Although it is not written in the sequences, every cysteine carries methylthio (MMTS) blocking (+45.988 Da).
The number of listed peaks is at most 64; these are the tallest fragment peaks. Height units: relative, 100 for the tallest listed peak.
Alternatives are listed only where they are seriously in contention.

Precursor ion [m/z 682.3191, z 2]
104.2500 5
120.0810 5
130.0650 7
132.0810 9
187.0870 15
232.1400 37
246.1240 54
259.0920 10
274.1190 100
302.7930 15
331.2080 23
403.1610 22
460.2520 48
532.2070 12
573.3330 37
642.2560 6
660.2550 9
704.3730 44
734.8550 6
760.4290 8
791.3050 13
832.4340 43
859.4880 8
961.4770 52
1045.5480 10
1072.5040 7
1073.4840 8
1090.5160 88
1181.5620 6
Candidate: SWEEQMIEVGR
Confidence in the match: firm
Calculated mass: 1362.6238 Da
Error: -0.1 ppm
Organism: Homo sapiens
Residues the ladder does not order: S1-W2, G10-R11
Peaks accounted for: b2 (274.1190) | y9 (1090.5160) | a2 (246.1240) | y8 (961.4770) | y4 (460.2520) | y6 (704.3730) | y7 (832.4340) | y5 (573.3330) | y2 (232.1400) | y3 (331.2080) | b3 (403.1610) | b6 (791.3050) | b4 (532.2070) | int. EE (259.0920) | b5 (660.2550) | y9-NH3 (1073.4840) | y9-H2O (1072.5040) | b5-H2O (642.2560)

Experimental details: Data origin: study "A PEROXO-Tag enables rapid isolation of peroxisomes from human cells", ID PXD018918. The origin of the sample is Homo sapiens. The study introduces a peroxisome-targeted 3XHA epitope tag (PEROXO-Tag) and an anti-HA immunoprecipitation workflow for rapid isolation of peroxisomes from HEK293T cells, characterised by proteomics. Conditions of this sample: strain: HEK293T; material: whole-cell lysate; extract: none (whole-cell digest); pool: Control-PEROXO and HA-PEROXO cells combined, high pH fractionated. The proteins were cleaved with trypsin. The instrument was Q Exactive HF-X.